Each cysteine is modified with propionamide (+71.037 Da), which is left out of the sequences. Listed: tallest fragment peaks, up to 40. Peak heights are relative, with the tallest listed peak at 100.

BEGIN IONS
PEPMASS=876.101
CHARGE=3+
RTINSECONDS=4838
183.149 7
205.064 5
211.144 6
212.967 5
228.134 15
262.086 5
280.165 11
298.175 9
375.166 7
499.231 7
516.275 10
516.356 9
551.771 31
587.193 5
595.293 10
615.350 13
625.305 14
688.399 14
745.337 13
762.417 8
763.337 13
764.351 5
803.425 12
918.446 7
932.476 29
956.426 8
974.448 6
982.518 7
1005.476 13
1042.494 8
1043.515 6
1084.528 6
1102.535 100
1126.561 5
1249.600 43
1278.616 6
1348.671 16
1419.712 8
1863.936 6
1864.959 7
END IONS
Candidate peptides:
1. GLGM(+15.99)GMTVPISFAVFPSDDGDLQKK (probable, 95%)
Theoretical neutral mass: 2625.2819 Da | Explained intensity: 86% | Backbone bonds with an ion: 12 of 24
Fragment annotation:
  1102.54 y10
  1249.60 y11
  551.77 y10++
  932.48 y17++
  1348.67 y12
  228.13 b3
  625.31 y11++
  688.40 y6
  615.35 internal PISFAV
  745.34 b8-H2O
  763.34 b8
  1005.48 y9
  803.43 y7
  280.17 internal TVP-H2O
  298.18 internal TVP
  516.36 y4
  1419.71 y13
  1042.49 b11-H2O
  918.45 y8
  499.23 b6-CH4SO
  375.17 b4
  183.15 internal PI-CO
  211.14 internal PI
  1863.94 y17
  1084.53 y10-H2O
  1278.62 b13
  205.06 internal GM(+15.99)
  587.19 internal PSDDGD
  1126.56 y21++
  262.09 internal GM(+15.99)G

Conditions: In terms of species, the sample is from Bos taurus. The sample: strain: German Holstein; material: kidney cortex and medulla; medium: total mixed ration, 15% crude protein. Proteins were proteolysed with trypsin. Spectra from Q Exactive HF.